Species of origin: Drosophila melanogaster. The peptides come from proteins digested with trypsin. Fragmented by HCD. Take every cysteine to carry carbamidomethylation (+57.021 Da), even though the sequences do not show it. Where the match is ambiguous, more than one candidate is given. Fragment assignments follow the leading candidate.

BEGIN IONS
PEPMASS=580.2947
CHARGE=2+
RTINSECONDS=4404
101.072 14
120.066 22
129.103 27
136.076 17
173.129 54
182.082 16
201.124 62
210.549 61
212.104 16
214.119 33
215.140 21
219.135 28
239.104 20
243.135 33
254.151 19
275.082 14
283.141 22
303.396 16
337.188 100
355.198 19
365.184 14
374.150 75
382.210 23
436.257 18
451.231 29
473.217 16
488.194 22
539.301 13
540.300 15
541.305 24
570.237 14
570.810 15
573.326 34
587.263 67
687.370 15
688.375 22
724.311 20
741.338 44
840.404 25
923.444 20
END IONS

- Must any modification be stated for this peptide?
  None to report.

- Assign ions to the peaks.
  y1 +T	120.066
y2 +V	219.135
y6	573.326
y7 +N	687.370
b2 +VN	214.119
b3 +C	374.150
b4 +V	473.217
b5 +N	587.263
b7 +PG	741.338
b8 +V	840.404
y2-H2O	201.124
b5-NH3	570.237
b7-NH3	724.311
b9-H2O	923.444
int. NP	212.104
int. PGV	254.151
int. NC	275.082
int. PGVT	355.198
int. NCVN	488.194

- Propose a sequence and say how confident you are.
  VNCVNPGVTVT
Confidence: 0.99

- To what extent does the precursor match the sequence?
  Error +3.9 ppm vs. calculated m/z 580.2924.